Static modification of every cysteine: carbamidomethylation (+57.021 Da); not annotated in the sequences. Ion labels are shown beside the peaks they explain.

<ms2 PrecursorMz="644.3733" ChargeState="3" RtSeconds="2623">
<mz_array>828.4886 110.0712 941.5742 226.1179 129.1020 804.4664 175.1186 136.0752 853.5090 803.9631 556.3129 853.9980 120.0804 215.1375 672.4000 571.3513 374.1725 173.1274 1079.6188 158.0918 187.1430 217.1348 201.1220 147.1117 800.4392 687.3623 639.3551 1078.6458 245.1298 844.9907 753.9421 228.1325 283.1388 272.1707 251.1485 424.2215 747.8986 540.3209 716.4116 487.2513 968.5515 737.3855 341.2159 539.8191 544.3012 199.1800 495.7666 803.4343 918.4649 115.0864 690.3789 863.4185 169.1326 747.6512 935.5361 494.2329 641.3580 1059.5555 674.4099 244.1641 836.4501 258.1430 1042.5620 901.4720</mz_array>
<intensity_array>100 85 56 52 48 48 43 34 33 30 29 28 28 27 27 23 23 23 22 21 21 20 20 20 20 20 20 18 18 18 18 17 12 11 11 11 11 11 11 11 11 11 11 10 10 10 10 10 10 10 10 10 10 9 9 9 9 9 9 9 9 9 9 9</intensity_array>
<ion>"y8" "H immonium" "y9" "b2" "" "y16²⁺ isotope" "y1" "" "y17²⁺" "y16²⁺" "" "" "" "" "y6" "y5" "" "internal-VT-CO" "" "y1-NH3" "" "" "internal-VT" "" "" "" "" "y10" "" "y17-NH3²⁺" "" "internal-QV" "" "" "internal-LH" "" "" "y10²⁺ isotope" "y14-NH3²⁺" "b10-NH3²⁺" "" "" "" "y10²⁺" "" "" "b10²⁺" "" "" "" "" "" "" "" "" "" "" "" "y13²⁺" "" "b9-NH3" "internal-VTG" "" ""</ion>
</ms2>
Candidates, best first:
#1 PQVTGTVGLHLGVTPSVIR, 99%
Modifications: none
Elemental formula: C86H147N25O25
Share of listed intensity explained: 53%
From protein: Tripeptidyl-peptidase 1 (TPP1, O14773)
Organism: Homo sapiens
Observed mass: 1930.098 Da

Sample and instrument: The biological material was derived from Homo sapiens. Tandem mass spectra were obtained by HCD.